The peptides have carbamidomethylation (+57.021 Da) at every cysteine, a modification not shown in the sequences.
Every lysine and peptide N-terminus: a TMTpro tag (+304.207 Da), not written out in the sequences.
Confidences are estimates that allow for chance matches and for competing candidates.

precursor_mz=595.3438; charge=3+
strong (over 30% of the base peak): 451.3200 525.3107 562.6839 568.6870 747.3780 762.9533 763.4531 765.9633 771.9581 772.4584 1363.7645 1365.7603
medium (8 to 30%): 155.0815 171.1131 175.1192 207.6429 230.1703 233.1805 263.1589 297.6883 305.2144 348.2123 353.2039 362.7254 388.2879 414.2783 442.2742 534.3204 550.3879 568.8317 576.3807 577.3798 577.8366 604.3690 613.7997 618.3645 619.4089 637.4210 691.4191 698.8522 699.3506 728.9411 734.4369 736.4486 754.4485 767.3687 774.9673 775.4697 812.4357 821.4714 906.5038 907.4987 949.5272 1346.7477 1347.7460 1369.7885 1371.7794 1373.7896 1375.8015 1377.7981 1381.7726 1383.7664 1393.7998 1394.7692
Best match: KQSDS(ph)VK, 75%; or KQS(ph)DSVK, 25%
Localization is not certain.
From protein: Small EDRK-rich factor 2 (SERF2, P84101)
Residues: 17-23
Species: Homo sapiens
Observed mass: 1783.010 Da
Matched peaks (top candidate):
305.2144 whole tag
451.3200 y1
525.3107 b4-H2O++
534.3204 b4++
550.3879 y2
562.6839 prec-H3PO4+++
568.8317 b5-H3PO4++
618.3645 b6-H3PO4++
619.4089 y3-H3PO4
734.4369 y4-H3PO4
821.4714 y5-H3PO4
949.5272 y6-H3PO4

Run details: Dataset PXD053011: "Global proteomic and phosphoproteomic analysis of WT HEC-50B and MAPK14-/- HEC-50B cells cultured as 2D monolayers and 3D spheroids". Source organism: Homo sapiens. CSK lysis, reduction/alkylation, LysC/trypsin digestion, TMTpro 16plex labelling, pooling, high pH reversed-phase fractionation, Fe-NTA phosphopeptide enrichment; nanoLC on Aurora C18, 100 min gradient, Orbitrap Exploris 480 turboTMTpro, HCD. enzyme=trypsin. The instrument in this experiment was Orbitrap Exploris 480; ions were fragmented by HCD.